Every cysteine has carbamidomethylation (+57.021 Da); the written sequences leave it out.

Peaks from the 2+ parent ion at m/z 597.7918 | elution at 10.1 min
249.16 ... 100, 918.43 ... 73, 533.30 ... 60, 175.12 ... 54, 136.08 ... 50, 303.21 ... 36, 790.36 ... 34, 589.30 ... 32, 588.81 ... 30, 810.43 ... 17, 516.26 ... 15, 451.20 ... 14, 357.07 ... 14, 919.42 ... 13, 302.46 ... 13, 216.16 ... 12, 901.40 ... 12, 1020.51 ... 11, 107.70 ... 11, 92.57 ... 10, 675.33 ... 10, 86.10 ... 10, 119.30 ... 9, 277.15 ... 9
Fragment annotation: [(175.12, "y1"), (303.21, "y2"), (675.33, "y5"), (790.36, "y6"), (918.43, "y7"), (516.26, "y8++"), (277.15, "b2"), (901.40, "y7-NH3"), (451.20, "y7-NH3++"), (249.16, "a2"), (86.10, "imm L/I"), (136.08, "imm Y")]
Best match: YIQDQEDKR, probability 99%
Modifications: none
Formula: C50H79N15O19
Monoisotopic mass: 1193.5677 Da
Precursor error: +1.2 ppm
Explained intensity: 64%
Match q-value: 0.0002
Precursor neutral mass: 1193.569 Da

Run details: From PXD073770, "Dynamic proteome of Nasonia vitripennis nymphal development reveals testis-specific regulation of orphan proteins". Taxon: Nasonia vitripennis. Digested with trypsin. Recorded on Q Exactive HF.